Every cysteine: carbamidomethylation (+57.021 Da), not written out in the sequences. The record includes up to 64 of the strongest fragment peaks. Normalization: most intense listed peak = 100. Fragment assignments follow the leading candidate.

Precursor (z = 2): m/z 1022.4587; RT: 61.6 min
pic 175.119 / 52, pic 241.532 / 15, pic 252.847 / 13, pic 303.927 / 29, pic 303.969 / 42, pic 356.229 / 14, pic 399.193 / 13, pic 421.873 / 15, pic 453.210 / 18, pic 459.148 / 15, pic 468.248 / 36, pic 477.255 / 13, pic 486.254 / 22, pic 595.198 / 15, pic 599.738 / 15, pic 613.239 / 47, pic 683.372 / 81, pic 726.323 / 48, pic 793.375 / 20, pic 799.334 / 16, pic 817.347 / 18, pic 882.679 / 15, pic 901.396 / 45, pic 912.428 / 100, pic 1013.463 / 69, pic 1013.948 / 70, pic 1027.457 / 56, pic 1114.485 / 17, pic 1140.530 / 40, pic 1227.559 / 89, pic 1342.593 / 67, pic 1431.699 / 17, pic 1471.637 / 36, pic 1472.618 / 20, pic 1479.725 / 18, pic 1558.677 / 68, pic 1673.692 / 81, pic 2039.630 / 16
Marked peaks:
175.119: y1 +R
453.210: y3 +YD
613.239: y4 +C
726.323: y5 +L
912.428: y7 +SV
1027.457: y8 +D
1140.530: y9 +L
1227.559: y10 +S
1342.593: y11 +D
1471.637: y12 +E
1558.677: y13 +S
1673.692: y14 +D
901.396: y15(2+) +K
486.254: b4
817.347: b7 +SED
1431.699: b13
468.248: b4-H2O
799.334: b7-H2O
1114.485: b10-H2O
1013.463: prec-H2O(2+)
1013.948: prec-NH3(2+)
Sequence: ELKDSEDSLDSVLCYDR (confidence 99%)
PTMs: only the fixed ones
Formula: C84H134N22O35S
Calculated monoisotopic mass: 2042.9103 Da
Precursor mass error: -3.6 ppm
Protein: Kelch-like protein 40 (Klhl40, Q9D783)

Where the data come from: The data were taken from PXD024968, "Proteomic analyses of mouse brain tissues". Sample source (organism): Mus musculus. The protein sample was treated with trypsin for digestion. Spectra were acquired by HCD fragmentation; the instrument was Q Exactive HF.